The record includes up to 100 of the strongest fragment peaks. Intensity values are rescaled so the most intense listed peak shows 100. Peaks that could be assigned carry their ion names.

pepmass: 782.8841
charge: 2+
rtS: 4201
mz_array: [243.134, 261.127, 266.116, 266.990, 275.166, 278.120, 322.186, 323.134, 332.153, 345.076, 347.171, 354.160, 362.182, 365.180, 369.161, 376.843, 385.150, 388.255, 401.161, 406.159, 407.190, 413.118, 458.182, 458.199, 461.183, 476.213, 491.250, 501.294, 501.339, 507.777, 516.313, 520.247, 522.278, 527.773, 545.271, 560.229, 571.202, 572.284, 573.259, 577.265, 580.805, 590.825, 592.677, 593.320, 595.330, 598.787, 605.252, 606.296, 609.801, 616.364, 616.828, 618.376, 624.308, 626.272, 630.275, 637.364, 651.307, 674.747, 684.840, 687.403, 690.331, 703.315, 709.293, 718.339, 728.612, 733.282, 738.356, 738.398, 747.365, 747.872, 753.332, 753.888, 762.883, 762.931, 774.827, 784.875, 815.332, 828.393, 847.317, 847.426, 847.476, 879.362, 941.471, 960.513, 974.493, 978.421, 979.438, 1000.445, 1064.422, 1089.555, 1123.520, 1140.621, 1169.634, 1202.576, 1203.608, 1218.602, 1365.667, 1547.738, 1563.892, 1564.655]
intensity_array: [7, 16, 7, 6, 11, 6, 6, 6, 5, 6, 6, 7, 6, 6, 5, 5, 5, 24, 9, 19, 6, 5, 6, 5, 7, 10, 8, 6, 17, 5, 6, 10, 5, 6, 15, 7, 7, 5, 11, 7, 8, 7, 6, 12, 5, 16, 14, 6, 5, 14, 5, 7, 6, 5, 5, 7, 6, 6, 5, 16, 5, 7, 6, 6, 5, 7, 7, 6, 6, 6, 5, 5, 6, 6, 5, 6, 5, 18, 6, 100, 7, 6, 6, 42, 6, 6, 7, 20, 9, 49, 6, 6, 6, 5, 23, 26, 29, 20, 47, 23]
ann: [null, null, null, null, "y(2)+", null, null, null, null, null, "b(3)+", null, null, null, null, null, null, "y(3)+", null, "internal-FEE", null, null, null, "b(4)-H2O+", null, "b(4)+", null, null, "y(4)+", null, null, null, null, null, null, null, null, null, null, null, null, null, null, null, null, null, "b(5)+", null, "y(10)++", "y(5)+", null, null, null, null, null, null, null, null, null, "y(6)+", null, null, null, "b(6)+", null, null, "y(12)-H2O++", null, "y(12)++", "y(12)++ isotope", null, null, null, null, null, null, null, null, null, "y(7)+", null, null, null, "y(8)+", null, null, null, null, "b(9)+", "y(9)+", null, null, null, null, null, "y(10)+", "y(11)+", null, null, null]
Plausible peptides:
#1 AQFEELC(+57.02)ADLLQK (99%)
Calculated mass: 1563.7603 Da
Intensity explained: 40%
Cleavages seen: 11 of 12
Protein: Heat shock protein 105 kDa (HSPH1, Q0IIM3)
Protein positions: 304-316
Protein's organism: Bos taurus
Observed mass: 1563.754 Da
Order not shown by the fragments: Q12-K13

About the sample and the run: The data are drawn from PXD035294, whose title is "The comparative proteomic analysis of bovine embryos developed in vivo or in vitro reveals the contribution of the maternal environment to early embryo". Source species: Bos taurus. The sample: material: pool of 4 embryos; time: 8-12 cell stage. The enzyme used for digestion was trypsin. Instrument used: timsTOF.